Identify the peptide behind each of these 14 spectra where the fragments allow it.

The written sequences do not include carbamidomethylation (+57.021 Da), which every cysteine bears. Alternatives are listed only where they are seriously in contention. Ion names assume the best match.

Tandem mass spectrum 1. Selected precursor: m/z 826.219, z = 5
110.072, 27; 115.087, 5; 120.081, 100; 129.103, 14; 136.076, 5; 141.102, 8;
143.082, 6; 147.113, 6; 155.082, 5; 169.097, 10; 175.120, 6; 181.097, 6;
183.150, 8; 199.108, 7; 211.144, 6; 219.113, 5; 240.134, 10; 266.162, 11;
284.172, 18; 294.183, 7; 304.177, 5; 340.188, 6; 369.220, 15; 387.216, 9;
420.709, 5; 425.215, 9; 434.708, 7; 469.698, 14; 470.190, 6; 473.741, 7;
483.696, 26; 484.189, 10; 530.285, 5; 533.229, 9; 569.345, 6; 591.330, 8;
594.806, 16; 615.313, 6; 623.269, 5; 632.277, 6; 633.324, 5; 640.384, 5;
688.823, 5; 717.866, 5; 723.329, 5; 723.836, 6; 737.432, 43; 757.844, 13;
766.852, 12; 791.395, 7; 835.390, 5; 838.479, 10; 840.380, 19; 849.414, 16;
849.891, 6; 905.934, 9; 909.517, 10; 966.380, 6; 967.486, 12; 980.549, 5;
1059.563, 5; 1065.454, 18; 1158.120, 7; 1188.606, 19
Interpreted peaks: nothing assigned
Possible sequences: unknown

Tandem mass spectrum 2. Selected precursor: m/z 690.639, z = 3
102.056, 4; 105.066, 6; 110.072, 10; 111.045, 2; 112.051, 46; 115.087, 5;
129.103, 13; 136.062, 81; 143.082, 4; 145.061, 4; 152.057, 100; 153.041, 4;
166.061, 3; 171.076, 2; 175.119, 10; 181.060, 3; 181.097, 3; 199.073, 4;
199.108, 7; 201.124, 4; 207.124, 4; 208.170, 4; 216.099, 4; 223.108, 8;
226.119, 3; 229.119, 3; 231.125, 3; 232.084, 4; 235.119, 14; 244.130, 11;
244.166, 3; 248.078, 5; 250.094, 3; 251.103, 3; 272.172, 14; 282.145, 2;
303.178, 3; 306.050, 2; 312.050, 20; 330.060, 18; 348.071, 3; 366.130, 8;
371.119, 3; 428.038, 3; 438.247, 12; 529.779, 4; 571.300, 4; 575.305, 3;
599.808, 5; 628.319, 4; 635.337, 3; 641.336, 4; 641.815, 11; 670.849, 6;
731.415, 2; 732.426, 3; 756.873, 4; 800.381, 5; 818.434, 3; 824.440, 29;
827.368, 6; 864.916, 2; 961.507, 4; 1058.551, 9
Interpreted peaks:
102.056	imm E
110.072	imm H
145.061	b2
175.119	y1
226.119	b3-H2O
244.130	b3
303.178	y3
529.779	y10(2+)
571.300	y11-H3PO4(2+)
599.808	y12-H3PO4(2+)
628.319	y6
670.849	y14-H3PO4(2+)
756.873	y16-H3PO4(2+)
800.381	y17-H3PO4(2+)
824.440	y8
864.916	y18-H3PO4(2+)
961.507	y9
1058.551	y10
Possible sequences:
1. SGVESGDAAGT[Phospho]PHPVSTHGAR 99%
Explained intensity: 21%; Bonds covered: 8 of 20

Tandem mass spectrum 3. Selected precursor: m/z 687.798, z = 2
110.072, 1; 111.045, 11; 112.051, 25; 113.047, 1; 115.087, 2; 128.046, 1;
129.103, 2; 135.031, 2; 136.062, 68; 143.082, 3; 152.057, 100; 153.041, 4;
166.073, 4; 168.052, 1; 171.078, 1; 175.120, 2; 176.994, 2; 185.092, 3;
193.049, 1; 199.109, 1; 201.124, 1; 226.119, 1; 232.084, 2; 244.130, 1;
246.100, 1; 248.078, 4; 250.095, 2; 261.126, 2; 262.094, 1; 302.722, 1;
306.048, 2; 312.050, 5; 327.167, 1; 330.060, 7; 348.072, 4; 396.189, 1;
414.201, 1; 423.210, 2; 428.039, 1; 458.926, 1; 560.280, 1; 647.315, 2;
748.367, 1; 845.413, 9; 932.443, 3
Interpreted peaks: nothing assigned
Possible sequences: unassigned

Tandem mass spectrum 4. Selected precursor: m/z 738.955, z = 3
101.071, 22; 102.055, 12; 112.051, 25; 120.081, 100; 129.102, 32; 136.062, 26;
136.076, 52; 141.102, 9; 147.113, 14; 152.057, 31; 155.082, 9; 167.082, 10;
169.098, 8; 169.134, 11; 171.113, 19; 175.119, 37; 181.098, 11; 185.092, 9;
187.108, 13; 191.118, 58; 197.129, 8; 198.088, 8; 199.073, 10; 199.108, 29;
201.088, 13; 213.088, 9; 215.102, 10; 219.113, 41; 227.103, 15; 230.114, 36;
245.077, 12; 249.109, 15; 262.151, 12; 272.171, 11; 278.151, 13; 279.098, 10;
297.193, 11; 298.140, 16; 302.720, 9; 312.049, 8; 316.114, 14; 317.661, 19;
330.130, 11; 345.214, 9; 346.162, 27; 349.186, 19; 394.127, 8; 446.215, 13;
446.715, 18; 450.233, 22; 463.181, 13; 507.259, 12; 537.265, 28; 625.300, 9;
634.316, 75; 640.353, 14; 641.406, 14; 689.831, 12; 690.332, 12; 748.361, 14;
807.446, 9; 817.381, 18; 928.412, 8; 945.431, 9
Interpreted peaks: nothing assigned
Possible sequences: no confident match

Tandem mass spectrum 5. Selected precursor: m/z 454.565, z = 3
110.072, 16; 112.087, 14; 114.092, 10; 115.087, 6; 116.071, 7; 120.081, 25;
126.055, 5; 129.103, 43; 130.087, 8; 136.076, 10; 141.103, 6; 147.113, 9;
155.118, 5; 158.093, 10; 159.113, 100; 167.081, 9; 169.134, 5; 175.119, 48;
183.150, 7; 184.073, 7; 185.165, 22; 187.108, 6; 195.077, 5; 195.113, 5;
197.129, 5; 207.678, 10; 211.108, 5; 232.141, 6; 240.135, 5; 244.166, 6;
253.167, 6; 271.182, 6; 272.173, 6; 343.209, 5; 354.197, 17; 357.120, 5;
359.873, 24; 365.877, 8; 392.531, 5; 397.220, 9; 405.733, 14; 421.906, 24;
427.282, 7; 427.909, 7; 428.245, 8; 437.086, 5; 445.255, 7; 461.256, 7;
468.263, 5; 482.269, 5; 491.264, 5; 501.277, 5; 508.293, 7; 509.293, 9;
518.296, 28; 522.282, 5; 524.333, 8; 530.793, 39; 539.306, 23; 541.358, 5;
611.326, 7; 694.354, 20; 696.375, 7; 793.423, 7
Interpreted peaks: nothing assigned
Possible sequences: not identified

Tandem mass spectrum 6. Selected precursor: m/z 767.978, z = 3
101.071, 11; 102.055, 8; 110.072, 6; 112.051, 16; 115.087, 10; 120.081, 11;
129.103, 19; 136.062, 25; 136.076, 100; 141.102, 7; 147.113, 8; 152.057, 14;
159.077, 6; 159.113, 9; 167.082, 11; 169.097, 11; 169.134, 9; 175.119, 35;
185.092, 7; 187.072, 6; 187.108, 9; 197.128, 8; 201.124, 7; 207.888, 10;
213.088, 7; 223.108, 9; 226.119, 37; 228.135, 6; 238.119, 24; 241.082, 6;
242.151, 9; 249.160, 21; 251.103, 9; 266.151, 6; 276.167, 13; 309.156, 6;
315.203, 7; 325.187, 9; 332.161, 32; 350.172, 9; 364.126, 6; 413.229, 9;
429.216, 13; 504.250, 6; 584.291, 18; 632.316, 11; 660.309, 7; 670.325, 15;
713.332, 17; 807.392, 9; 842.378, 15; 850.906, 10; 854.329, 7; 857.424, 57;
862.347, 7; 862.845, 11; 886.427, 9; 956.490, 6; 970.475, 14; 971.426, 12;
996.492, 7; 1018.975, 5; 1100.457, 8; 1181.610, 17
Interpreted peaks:
101.071	imm Q
102.055	imm E
110.072	imm H
136.076	imm Y
159.113	a2
169.097	b2-H2O
175.119	y1
187.108	b2
276.167	y2
332.161	b3-H2O
350.172	b3
413.229	y3
584.291	y5
713.332	y6
842.378	y7
971.426	y8
1100.457	y9
Possible sequences:
1. VSYIQGEET[Phospho]DEEEEGNHTR 95%
2. VS[Phospho]YIQGEETDEEEEGNHTR 5%
Explained intensity: 37%; Bonds covered: 10 of 18

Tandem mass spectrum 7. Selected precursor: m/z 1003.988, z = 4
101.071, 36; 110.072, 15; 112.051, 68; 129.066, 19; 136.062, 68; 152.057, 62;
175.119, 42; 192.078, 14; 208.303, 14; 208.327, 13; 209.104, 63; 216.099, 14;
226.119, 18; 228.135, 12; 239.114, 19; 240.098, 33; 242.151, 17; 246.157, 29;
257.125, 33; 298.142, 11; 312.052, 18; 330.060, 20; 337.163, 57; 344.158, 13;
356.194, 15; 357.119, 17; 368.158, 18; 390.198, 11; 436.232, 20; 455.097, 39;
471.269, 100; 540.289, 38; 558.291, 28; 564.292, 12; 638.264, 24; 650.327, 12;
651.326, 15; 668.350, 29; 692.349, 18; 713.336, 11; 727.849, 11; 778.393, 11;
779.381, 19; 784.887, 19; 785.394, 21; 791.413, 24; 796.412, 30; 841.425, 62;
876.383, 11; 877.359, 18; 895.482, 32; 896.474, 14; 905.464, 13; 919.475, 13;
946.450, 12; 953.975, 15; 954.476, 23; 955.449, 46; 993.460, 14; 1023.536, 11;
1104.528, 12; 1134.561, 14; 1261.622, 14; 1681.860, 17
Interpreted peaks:
101.071	imm Q
110.072	imm H
175.119	y1
209.104	b2
216.099	int SQ
226.119	int PQ
228.135	int QV
242.151	int QL
246.157	y2
257.125	int QQ
337.163	b3
344.158	int QSQ
356.194	int QVQ
436.232	b4
471.269	y4
540.289	y5-H3PO4
564.292	b5
638.264	y5
668.350	y6-H3PO4
692.349	b6
784.887	b14(2+)
785.394	b14(2+) iso1
791.413	b7
796.412	y7-H3PO4
841.425	b15(2+)
876.383	y7-H2O
877.359	y7-NH3
895.482	y8-H3PO4
896.474	y8-H3PO4 iso1
919.475	b8
953.975	b17(2+)
954.476	b17(2+) iso1
993.460	y8
1023.536	y9-H3PO4
1261.622	b23(2+)
1681.860	b15
Possible sequences:
1. AHQVQQVQGQQAHQLPQGSQSQQIQQQVQQS[Phospho]PQAR at M+1 98%
Explained intensity: 59%; Bonds covered: 16 of 34

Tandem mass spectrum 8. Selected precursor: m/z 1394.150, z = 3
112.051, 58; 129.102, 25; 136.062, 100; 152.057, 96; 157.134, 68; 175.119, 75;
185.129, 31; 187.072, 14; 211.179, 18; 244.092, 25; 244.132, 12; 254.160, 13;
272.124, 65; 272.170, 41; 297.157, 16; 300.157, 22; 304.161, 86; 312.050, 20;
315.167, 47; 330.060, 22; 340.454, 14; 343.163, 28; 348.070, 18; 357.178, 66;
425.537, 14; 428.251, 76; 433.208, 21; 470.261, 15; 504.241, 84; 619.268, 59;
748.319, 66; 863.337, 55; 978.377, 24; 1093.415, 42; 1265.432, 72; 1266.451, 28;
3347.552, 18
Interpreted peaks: nothing assigned
Possible sequences: unidentified

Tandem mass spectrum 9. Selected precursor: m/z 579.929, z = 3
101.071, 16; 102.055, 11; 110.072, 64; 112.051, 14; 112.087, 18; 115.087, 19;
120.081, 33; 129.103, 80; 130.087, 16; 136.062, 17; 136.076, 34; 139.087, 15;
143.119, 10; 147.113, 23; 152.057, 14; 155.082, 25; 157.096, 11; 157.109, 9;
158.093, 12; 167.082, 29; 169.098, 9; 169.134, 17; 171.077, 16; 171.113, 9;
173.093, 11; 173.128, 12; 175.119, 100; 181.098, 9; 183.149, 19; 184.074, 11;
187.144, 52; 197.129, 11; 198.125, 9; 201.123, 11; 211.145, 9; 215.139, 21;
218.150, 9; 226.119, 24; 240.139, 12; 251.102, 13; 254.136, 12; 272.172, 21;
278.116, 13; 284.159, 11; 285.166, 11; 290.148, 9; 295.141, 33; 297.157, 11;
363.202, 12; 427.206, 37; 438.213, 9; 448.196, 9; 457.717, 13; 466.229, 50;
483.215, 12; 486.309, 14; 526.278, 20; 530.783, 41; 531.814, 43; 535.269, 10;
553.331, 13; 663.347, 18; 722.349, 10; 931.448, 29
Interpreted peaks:
101.071	imm Q
102.055	imm E
110.072	imm H
112.087	imm R-NH3
157.109	y1-H2O
158.093	y1-NH3
175.119	y1
187.144	a2
197.129	b2-H2O
215.139	b2
284.159	b3-H3PO4
290.148	y2
297.157	int PQA
427.206	y3
457.717	y8-NH3(2+)
466.229	y8(2+)
526.278	y4
931.448	y8
Possible sequences:
1. TLS[Phospho]PQAEPGNHVHDR 95%
Explained intensity: 38%; Bonds covered: 6 of 14

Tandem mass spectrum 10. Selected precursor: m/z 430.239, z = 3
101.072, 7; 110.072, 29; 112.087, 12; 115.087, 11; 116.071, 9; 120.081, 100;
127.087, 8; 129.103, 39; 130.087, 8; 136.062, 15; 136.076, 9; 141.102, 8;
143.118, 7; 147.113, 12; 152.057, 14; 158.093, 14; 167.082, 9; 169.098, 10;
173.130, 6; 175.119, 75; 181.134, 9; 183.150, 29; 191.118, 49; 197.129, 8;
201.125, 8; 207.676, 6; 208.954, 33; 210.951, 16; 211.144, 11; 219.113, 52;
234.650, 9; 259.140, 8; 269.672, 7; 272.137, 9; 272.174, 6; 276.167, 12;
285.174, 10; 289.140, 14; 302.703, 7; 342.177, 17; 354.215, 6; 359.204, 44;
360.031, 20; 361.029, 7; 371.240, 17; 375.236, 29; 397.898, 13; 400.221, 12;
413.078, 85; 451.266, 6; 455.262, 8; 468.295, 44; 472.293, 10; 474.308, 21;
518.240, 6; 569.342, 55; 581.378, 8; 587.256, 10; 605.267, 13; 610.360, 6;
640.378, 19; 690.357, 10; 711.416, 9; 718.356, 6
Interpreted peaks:
112.087	imm R-NH3
158.093	y1-NH3
175.119	y1
234.650	y4(2+)
354.215	y3-NH3
371.240	y3
400.221	b4-H3PO4
451.266	y4-NH3
468.295	y4
581.378	y5
610.360	b6-H3PO4
Possible sequences:
1. KSTT[Phospho]PILPPVR 65%
2. KS[Phospho]TTPILPPVR 20%
3. KST[Phospho]TPILPPVR 15%

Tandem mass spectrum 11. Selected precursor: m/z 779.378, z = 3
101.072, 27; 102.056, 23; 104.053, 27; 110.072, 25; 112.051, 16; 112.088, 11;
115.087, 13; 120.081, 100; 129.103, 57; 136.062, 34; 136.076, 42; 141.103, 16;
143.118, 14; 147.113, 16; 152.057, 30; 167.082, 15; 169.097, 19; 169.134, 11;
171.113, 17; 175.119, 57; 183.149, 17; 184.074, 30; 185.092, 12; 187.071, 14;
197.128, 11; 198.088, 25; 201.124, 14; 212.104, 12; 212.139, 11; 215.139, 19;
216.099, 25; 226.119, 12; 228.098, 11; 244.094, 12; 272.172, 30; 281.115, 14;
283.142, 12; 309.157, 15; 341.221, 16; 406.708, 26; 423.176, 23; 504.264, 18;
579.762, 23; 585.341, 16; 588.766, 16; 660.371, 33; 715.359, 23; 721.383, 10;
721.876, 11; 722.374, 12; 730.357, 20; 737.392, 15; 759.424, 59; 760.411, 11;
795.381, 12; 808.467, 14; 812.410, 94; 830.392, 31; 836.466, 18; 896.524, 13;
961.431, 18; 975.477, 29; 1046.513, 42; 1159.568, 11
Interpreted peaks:
104.053	imm M
112.088	imm R-NH3
120.081	b2-NH3(2+)
136.076	imm Y
175.119	y1
309.157	int PPN
406.708	y7(2+)
423.176	b3
504.264	y4
579.762	b11-H2O(2+)
588.766	b11(2+)
715.359	y6
795.381	y7-NH3
812.410	y7
830.392	b8
961.431	b9
975.477	y8
1046.513	y9
Possible sequences:
1. VRS[Phospho]PPAAAMNTIAYPPNPMTR at M+1 99%
Explained intensity: 41%; Bonds covered: 10 of 20

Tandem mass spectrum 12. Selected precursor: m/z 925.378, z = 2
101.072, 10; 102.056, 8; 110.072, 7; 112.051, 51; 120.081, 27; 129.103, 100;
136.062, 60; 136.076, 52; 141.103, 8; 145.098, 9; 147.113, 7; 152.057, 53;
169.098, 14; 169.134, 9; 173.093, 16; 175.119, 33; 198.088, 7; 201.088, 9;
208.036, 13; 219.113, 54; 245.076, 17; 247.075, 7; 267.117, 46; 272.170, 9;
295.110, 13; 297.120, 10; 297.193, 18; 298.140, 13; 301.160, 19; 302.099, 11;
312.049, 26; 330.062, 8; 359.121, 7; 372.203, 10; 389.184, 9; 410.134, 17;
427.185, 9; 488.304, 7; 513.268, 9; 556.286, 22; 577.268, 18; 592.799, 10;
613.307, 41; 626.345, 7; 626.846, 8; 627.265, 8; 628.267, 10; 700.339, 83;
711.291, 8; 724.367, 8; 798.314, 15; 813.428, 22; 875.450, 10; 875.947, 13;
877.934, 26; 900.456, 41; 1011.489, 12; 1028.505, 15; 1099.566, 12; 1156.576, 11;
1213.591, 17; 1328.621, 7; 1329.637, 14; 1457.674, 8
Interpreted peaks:
101.072	imm Q
102.056	imm E
136.076	imm Y
175.119	y1
267.117	a2
295.110	b2
301.160	y3-H3PO4
302.099	int DEG
359.121	int DEGG
372.203	y4-H3PO4
410.134	b3
556.286	y6-H3PO4
613.307	y7-H3PO4
700.339	y8-H3PO4
711.291	y7
798.314	y8
813.428	y9-H3PO4
900.456	y10-H3PO4
1028.505	y11-H3PO4
1099.566	y12-H3PO4
1156.576	y13-H3PO4
1213.591	y14-H3PO4
1457.674	y16-H3PO4
Possible sequences:
1. YMDEGGAQSISGPSAGS[Phospho]R 95%
Explained intensity: 41%; Bonds covered: 5 of 17

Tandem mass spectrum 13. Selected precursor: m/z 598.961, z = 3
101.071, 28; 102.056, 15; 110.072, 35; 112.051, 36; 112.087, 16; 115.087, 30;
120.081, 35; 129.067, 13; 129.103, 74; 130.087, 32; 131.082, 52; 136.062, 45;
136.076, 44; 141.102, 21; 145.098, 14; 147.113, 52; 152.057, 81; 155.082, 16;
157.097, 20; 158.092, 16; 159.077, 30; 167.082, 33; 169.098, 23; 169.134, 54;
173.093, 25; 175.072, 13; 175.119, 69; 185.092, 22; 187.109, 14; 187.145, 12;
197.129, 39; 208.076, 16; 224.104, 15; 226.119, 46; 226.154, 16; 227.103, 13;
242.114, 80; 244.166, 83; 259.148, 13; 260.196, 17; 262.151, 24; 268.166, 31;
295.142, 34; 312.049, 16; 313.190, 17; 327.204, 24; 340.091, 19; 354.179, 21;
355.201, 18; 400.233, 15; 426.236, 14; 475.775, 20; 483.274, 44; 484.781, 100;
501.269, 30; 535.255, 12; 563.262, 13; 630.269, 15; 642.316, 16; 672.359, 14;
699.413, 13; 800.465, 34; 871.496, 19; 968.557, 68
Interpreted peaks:
102.056	imm E
112.087	imm R-NH3
129.103	y1-H2O
130.087	y1-NH3
131.082	a2
147.113	y1
159.077	b2
242.114	b3-H3PO4
260.196	y2
268.166	int PGL
340.091	b3
355.201	b4-H3PO4
426.236	b5-H3PO4
475.775	y9-H2O(2+)
484.781	y9(2+)
642.316	b13-H3PO4(2+)
699.413	y6
800.465	y7
871.496	y8
968.557	y9
Possible sequences:
1. SAT[Phospho]LATSDPATERPGLK 65%
2. S[Phospho]ATLATSDPATERPGLK 25%
3. SATLATS[Phospho]DPATERPGLK 5%

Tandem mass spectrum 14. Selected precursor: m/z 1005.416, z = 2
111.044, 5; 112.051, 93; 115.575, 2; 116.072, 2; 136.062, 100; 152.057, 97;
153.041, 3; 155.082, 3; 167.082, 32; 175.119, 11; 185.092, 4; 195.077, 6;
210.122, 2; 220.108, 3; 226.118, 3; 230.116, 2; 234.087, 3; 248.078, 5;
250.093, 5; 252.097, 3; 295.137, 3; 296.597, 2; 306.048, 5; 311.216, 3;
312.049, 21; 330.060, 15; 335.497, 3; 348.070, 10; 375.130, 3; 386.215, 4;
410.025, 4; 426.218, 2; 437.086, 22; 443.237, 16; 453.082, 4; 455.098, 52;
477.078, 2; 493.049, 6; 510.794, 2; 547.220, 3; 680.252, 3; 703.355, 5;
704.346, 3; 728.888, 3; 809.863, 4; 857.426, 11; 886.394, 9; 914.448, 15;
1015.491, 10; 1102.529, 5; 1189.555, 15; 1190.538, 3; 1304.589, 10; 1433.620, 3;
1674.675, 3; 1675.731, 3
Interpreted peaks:
175.119	y1
295.137	b4-H3PO4
386.215	y3
443.237	y4
703.355	y6
704.346	y6 iso1
857.426	y8
886.394	y18(2+)
914.448	y9
1015.491	y10
1102.529	y11
1189.555	y12
1304.589	y13
1433.620	y14
Possible sequences:
1. AS[Phospho]PGPSEDSSTGPGPYGPNR 95%
Explained intensity: 18%; Bonds covered: 12 of 19

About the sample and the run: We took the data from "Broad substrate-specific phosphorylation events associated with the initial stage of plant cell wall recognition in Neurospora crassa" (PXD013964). The sample was obtained from Neurospora crassa. The instrument used was Q Exactive.